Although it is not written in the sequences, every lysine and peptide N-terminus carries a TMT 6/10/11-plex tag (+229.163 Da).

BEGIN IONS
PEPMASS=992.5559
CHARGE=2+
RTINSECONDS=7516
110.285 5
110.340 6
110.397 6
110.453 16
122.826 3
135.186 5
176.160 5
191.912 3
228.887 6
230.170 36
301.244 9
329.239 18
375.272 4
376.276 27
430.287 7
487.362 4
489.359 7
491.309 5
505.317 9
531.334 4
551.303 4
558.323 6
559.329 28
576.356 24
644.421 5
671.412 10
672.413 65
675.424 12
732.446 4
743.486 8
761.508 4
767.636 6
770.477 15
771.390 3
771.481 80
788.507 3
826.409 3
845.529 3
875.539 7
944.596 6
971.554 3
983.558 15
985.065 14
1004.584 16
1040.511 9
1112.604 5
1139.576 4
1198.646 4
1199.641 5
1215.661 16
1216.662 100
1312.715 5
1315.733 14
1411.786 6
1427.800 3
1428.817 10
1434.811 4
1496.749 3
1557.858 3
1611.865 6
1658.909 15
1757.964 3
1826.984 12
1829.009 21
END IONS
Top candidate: TGYSTSVDVLNELK - strong
PTMs: only the fixed ones
Theoretical neutral mass: 1983.0930 Da
Precursor mass error: +2.1 ppm
Matched intensity: 15%
Cleavages seen: 7 of 13
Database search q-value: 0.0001
Protein match: DNA polymerase I (polA, A0AAC9Q253)
Protein's organism: Lacticaseibacillus rhamnosus
Neutral mass: 1983.097 Da
Order not fixed by the main ion series: T1-Y3, S4-S6, V7-D8, N11-E12
Peak annotations: 376.28 -> y1, 489.36 -> y2, 732.45 -> y4, 845.53 -> y5, 944.60 -> y6, 551.30 -> b3, 826.41 -> b6, 1040.51 -> b8, 1139.58 -> b9, 983.56 -> precursor-H2O^2, 230.17 -> whole tag

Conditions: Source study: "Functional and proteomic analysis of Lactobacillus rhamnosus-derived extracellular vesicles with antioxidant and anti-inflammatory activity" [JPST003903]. Biological source: Lacticaseibacillus rhamnosus. Conditions of this sample: strain: BS-Pro-8 (KCTC 15876BP); material: bacterial vesicles (extracellular vesicles and cell-derived vesicles, pooled); method: TMT 6-plex, nano-LC C18, Orbitrap Exploris 480; tmt channels: extracellular vesicles and cell-derived vesicles. Enzyme used for proteolysis: trypsin. Fragment ions were generated by HCD.